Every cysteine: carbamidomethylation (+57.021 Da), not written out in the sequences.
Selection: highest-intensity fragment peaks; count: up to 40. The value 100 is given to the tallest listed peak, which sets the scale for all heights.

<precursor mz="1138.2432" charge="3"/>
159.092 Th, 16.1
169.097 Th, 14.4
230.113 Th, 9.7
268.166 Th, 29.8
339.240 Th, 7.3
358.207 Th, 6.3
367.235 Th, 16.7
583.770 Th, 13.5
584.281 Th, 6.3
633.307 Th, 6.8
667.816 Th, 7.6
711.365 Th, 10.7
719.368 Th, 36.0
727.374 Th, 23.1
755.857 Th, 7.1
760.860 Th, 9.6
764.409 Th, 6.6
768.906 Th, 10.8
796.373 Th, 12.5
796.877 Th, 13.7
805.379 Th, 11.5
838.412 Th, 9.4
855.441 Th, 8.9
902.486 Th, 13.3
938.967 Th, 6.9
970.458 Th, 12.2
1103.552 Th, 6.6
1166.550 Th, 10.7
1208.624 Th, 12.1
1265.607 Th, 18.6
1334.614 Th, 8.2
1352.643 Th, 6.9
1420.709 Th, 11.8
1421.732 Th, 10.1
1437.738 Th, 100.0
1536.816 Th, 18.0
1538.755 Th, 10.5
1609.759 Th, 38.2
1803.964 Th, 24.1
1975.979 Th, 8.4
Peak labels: 159.092 is imm. W | 169.097 is int AP | 230.113 is y2 | 268.166 is int PAV | 358.207 is y3 | 367.235 is int PAVV | 583.770 is b11²⁺ | 633.307 is b12²⁺ | 667.816 is b13-H2O²⁺ | 719.368 is y14²⁺ | 727.374 is y7 | 760.860 is b14-H2O²⁺ | 764.409 is b7 | 768.906 is y15²⁺ | 796.373 is b15-H2O²⁺ | 796.877 is b15-NH3²⁺ | 805.379 is b15²⁺ | 838.412 is y8-NH3 | 855.441 is y8 | 902.486 is y18²⁺ | 938.967 is b18²⁺ | 970.458 is y9 | 1166.550 is b11 | 1265.607 is b12 | 1334.614 is b13-H2O | 1352.643 is b13 | 1420.709 is y14-NH3 | 1437.738 is y14 | 1536.816 is y15 | 1609.759 is b15 | 1803.964 is y18 | 1975.979 is b19
Peptide call: INNAHTIGCNAVSWAPAVVPGSLIDQPSGQKPN
Confidence: 90%
Other candidates: n/a
Modifications: only the fixed ones
Elemental formula: C148H234N44O47S
Monoisotopic mass: 3411.6994 Da
Error: +2.5 ppm
Explained intensity: 88%
Bonds covered: 12 of 32
From protein: Protein SEC13 homolog (Sec13, Q9D1M0)
Location: 145-177
Taxon: Mus musculus
Neutral mass: 3411.708 Da

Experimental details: Sample: Mus musculus. The study asks how loss of TNFα in muscle affects myoblast differentiation and which proteins in the TNFα pathway change. Primary myoblasts from floxed control and TNFα conditional knockout mice were differentiated for 2 days, and their nuclear and cytoplasmic proteins were profiled separately. Protease used: trypsin. Fragmentation: HCD; instrument: Orbitrap Exploris 480.